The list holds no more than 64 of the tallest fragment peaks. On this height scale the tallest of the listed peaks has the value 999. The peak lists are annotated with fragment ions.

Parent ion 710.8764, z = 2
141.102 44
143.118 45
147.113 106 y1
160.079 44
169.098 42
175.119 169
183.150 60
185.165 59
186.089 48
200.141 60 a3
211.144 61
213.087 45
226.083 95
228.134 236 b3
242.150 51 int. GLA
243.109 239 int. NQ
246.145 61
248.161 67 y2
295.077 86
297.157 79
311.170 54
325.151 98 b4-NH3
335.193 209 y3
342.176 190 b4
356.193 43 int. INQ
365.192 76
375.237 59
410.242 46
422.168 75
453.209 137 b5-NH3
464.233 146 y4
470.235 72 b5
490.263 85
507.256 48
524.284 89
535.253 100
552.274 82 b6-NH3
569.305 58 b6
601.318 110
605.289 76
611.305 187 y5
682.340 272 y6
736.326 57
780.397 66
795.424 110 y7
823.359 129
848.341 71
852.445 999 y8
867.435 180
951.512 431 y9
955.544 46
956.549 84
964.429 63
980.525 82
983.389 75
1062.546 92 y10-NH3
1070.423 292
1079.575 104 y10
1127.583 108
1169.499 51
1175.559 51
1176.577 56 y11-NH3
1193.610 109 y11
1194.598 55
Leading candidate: GGINQVGLAFESTK, 99%
Mods: none | Molecular formula: C62H101N17O21 | Precursor mass error: +1.7 ppm | Cleavages seen: 11 of 13 | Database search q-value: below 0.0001 | Taxon: Rattus norvegicus | Neutral mass: 1419.738 Da

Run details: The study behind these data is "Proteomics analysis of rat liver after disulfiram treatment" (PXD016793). The origin of the sample is Rattus norvegicus. Digestion of the proteins employed trypsin. MS/MS on Q Exactive, fragmentation by HCD.